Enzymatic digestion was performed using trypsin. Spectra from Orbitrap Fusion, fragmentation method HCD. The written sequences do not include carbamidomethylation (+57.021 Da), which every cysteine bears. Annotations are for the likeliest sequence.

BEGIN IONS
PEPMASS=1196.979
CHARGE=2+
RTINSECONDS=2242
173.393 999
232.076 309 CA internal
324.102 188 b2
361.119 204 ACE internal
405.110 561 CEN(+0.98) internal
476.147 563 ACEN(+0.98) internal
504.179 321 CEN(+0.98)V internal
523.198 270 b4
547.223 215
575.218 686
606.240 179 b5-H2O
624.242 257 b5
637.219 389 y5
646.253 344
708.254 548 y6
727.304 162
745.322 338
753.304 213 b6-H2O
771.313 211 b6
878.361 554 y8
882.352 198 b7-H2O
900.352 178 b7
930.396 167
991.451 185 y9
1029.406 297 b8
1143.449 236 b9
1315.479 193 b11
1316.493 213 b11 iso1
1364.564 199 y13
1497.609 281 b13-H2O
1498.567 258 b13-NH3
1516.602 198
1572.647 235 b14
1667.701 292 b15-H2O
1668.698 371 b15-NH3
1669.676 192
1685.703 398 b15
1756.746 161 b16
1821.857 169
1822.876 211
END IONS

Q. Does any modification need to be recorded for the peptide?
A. Yes, the peptide bears deamidation on N19.

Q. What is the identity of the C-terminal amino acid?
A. D (aspartate).

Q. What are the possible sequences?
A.
1) YCAQTFEENGDSLGIACEN(+0.98)VD (fairly high, 95%)